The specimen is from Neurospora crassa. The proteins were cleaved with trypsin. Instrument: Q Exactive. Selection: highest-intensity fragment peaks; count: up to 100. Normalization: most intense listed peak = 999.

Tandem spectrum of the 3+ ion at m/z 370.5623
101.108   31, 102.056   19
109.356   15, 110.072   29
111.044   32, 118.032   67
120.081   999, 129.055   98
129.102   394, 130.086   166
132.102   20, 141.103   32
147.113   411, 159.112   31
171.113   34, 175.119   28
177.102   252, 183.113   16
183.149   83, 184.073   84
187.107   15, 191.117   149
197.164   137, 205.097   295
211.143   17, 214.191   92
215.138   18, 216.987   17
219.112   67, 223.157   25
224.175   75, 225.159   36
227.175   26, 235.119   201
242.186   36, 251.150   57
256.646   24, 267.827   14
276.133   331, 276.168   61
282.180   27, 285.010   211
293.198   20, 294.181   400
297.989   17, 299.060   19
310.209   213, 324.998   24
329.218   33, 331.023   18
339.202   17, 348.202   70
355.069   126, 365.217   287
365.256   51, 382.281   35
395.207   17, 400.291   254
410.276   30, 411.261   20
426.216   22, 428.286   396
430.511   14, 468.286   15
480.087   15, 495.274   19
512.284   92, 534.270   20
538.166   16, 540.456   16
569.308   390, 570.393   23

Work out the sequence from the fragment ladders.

Precursor m/z 370.5623 at 3+ works out to 1108.665 Da neutral mass.

y series, C-terminal end first, starting from the mass of water plus a proton (19.018):
y1 147.113: +128.095 = K
y2 294.181: +147.068 = F
y3 365.217: +71.036 = A
y4 512.284: +147.067 = F
y5 569.308: +57.024 = G
From the last y ion to the intact peptide (MH+): 540.36 = residues not identified by this step

b ladder as read from the N-terminus, with a proton (1.007) as the base:
b2 242.186: +241.179 = a gap that may be K + L/I (this step gives no order)
b3 329.218: +87.032 = S
b4 428.286: +99.068 = V

Between the cleavages of b 428.286 and y 569.308, by the precursor mass: 113.09 = L/I

Combined: {241.179}SVLGFAFK. These steps give only the mass of each gap. Each L may be isoleucine.

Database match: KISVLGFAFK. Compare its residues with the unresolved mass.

241.179 = KI (calculated 241.179)
Peptide mass: 1108.664 Da (calculated).

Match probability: 0.99
Assignments: 147.113: y(1) +K, 294.181: y(2) +F, 365.217: y(3) +A, 183.113: y(3) 2+, 512.284: y(4) +F, 256.646: y(4) 2+, 569.308: y(5) +G, 242.186: b(2) +KI, 329.218: b(3) +S, 428.286: b(4) +V, 129.102: y(1)-H2O, 130.086: y(1)-NH3, 276.168: y(2)-H2O, 224.175: b(2)-H2O, 225.159: b(2)-NH3, 410.276: b(4)-H2O, 411.261: b(4)-NH3, 101.108: a(1), 214.191: a(2), 400.291: a(4), 159.112: internal SV-CO, 171.113: internal LG, 177.102: internal GF-CO, 187.107: internal SV, 191.117: internal FA-CO, 205.097: internal GF, 219.112: internal FA, 276.133: internal GFA, 120.081: immonium F